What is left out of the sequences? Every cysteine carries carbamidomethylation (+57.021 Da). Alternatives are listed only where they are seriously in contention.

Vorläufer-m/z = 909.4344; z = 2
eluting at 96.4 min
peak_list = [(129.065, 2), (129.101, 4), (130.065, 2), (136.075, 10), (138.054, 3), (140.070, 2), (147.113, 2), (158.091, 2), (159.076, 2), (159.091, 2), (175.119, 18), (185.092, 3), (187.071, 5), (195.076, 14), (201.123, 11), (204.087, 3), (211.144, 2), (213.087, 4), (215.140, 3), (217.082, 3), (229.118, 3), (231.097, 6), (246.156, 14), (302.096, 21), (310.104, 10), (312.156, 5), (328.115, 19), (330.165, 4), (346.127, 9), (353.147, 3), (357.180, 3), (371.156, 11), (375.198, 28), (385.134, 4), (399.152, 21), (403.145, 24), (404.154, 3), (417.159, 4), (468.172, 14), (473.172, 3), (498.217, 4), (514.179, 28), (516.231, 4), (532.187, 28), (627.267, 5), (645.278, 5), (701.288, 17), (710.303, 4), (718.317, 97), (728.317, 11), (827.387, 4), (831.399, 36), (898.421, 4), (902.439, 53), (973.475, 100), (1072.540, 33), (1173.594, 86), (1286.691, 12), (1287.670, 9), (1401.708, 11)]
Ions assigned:
  175.119 y1 +R
  246.156 y2 +A
  375.198 y3 +E
  718.317 y6 +PMD
  831.399 y7 +L
  902.439 y8 +A
  973.475 y9 +A
  1072.540 y10 +V
  1173.594 y11 +T
  1286.691 y12 +I
  1401.708 y13 +D
  231.097 b2 +ET
  346.127 b3 +D
  417.159 b4 +A
  532.187 b5 +D
  645.278 b6 +I
  158.091 y1-NH3
  701.288 y6-NH3
  213.087 b2-H2O
  328.115 b3-H2O
  399.152 b4-H2O
  514.179 b5-H2O
  627.267 b6-H2O
  728.317 b7-H2O
  827.387 b8-H2O
  898.421 b9-H2O
  159.076 int(DA-CO)
  187.071 int(DA)
  201.123 int(TV)
  211.144 int(LP)
  215.140 int(IT)
  217.082 int(TD)
  229.118 int(DI)
  302.096 int(DAD)
  312.156 int(DIT-H2O)
  330.165 int(DIT)
  403.145 int(TDAD)
  473.172 int(PMDE)
Match: ETDADITVAALPMDEAR, probability 99%
Modifications: none
Elemental formula: C75H124N20O30S
Precursor neutral mass: 1816.854 Da
Residues whose order the peaks leave open: E1-T2, P12-D14

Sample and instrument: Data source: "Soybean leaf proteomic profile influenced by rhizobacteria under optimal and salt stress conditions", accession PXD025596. In terms of species, the sample is from Glycine max. Proteins were proteolysed with trypsin. Instrument = Q Exactive HF.